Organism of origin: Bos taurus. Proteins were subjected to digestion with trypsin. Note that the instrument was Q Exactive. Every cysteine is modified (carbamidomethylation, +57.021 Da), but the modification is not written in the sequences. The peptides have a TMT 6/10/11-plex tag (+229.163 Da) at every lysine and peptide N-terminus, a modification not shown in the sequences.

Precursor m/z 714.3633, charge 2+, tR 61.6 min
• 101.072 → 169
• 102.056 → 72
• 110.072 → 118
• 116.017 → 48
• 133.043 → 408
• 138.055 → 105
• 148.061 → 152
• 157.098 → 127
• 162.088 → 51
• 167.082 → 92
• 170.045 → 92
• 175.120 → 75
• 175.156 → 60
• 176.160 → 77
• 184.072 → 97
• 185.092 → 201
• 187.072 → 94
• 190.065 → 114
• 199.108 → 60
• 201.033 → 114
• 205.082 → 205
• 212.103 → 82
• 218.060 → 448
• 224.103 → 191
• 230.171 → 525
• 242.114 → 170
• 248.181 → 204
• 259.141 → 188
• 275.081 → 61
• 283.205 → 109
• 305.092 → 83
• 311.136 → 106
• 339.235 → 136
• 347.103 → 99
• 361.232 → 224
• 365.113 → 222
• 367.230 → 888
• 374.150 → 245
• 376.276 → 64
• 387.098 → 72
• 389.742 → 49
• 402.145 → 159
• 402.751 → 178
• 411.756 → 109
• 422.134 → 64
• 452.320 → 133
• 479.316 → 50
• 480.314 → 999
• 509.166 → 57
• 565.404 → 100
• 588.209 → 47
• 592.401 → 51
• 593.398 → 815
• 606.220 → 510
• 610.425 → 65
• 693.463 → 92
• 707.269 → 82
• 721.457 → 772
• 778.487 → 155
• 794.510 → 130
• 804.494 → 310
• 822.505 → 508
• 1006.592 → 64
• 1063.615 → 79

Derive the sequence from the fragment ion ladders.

Precursor record: m/z 714.3633 | charge 2+ | neutral mass 1426.712 Da.

Start at 19.018 (water plus a proton) and follow the y series from the C-terminus:
y1 148.061: +129.043 = E
y2 205.082: +57.021 = G
y3 365.113: +160.031 = C(+57.02)
y4 422.134: +57.021 = G
y5 509.166: +87.032 = S
y6 606.220: +97.054 = P
y7 707.269: +101.049 = T
Subtracting the last y ion from MH+: 720.45 = a gap, left open

b series, N-terminal residue first, counted from a proton (1.007):
b1 367.230: +366.223 = H with the terminal +229.16
b2 480.314: +113.084 = L/I
b3 593.398: +113.084 = L/I
b4 721.457: +128.059 = Q
b5 822.505: +101.048 = T
b7 1006.592: +184.087 = tentatively P + S, order unknown
b8 1063.615: +57.023 = G
Difference between MH+ less water and the last b ion: 346.09 = tentatively C(+57.02) + W, order unknown

The spectrum is assigned to HLIQTPSGCGE, calculated mass 1426.708 Da. Note that the steps do not separate L from I.

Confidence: secure, 99%
Labelled peaks: 101.072 [Q immonium], 102.056 [E immonium], 110.072 [H immonium], 133.043 [C(cam) immonium], 148.061 [y1], 157.098 [internal PS-CO], 167.082 [internal PS-H2O], 185.092 [internal PS], 187.072 [y2-H2O], 190.065 [internal GC-CO], 199.108 [internal TP], 205.082 [y2], 218.060 [internal GC], 224.103 [internal PSG-H2O], 230.171 [whole tag], 242.114 [internal PSG], 275.081 [internal GCG], 305.092 [internal SGC], 339.235 [a1], 347.103 [y3-H2O], 365.113 [y3], 367.230 [b1], 402.145 [internal PSGC], 402.751 [b5-H2O++], 411.756 [b5++], 422.134 [y4], 452.320 [a2], 480.314 [b2], 509.166 [y5], 565.404 [a3], 588.209 [y6-H2O], 593.398 [b3], 606.220 [y6], 693.463 [a4], 707.269 [y7], 721.457 [b4], 794.510 [a5], 804.494 [b5-H2O], 822.505 [b5], 1006.592 [b7], 1063.615 [b8]